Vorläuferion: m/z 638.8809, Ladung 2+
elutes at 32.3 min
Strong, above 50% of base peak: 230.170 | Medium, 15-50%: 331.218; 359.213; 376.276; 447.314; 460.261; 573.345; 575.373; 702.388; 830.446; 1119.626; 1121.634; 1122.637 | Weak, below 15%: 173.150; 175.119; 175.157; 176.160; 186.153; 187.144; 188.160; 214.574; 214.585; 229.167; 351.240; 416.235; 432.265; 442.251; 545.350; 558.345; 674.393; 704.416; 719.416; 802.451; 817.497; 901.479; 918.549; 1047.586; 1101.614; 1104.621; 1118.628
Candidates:
  [TMT6plex]-ETLEQAK[TMT6plex] | very high
Molecular formula: C50[13C]8H99N11[15N]2O18
Matched intensity: 73%
Cleavages seen: 6 of 6
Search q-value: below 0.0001
From protein: Plectin (Plec, Q9QXS1)
Species: Mus musculus
Order not shown by the fragments: none
Peak identities:
- 376.276: y1
- 447.314: y2
- 575.373: y3
- 704.416: y4
- 817.497: y5
- 918.549: y6
- 359.213: b1
- 460.261: b2
- 573.345: b3
- 702.388: b4
- 830.446: b5
- 901.479: b6
- 558.345: y3-NH3
- 442.251: b2-H2O
- 331.218: a1
- 432.265: a2
- 545.350: a3
- 674.393: a4
- 802.451: a5
- 230.170: cleaved tag

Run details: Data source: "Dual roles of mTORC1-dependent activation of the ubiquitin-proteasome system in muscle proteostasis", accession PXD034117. Origin (species): Mus musculus. The sample: material: skeletal muscle. The digestion used trypsin. Data were collected on Q Exactive HF.